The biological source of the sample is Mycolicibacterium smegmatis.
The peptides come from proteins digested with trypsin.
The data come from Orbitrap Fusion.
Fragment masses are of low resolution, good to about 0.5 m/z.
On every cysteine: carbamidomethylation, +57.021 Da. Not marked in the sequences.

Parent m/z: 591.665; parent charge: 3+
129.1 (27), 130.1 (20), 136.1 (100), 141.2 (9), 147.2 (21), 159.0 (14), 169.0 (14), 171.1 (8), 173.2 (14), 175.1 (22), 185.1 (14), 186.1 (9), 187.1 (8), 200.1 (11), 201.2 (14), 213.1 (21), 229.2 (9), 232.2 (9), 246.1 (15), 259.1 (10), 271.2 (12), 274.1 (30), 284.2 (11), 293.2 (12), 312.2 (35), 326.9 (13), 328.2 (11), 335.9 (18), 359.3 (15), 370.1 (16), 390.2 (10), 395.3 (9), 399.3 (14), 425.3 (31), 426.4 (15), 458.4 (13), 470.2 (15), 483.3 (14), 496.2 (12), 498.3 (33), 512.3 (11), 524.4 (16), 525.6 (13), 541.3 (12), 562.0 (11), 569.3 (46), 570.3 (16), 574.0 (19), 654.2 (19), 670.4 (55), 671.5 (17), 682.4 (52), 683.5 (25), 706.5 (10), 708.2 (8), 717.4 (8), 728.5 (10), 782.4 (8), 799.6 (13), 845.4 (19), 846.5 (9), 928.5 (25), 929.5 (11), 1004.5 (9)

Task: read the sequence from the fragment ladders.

With a charge of 3+, the precursor at m/z 591.665 amounts to 1771.973 Da as a neutral molecule.

The y ions, taken from the C-terminus, build up from water plus a proton (19.018):
y1 147.2: +128.2 = K/Q
y2 246.1: +98.9 = V
y3 359.3: +113.2 = L/I
y4 458.4: +99.1 = V
y6 670.4: +212.0 = possibly D + P, or L/I + V
y8 928.5: +258.1 = a mass that would fit E + E
What is left from the last y ion to MH+: 844.5 = residues not identified by this step

Reading from the N-terminal end, the b series starts at a proton (1.007):
b2 200.1: +199.1 = possibly A + K/Q
b? 328.2: +128.1 = possibly K/Q, or A + G
b? 399.3: +71.1 = A
b? 498.3: +99.0 = V
b? 569.3: +71.0 = A
b? 682.4: +113.1 = L/I
b? 845.4: +163.0 = Y

Sequence with mass gaps: <gap 199.1><gap 128.1>AVALY<gap 258.1><gap 212.0>VLV(K/Q). Any L could be I.

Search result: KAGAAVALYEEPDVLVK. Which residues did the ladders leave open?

Gap 199.1 -> KA (199.132)
Gap 128.1 -> GA (128.059)
Gap 258.1 -> EE (258.085)
Gap 212.0 -> PD (212.080)
The whole peptide comes to 1771.972 Da, against 1771.973 measured.

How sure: 99%
Assignments:
imm. Y 136.1
y6 670.4
b8 682.4
b7 569.3
b6 498.3
y1-H2O or b3++ 129.1
y8 928.5
b8 M+1 683.5
y1 147.2
b9 845.4
y6++ 335.9
y6 M+1 671.5
b7 M+1 570.3
y2 246.1
y3 359.3
b5 399.3
y4 458.4
a7 541.3
b4 328.2
y8 M+1 929.5
b2 200.1
b9 M+1 846.5
a3 229.2
y7-NH3 782.4
b14++ 708.2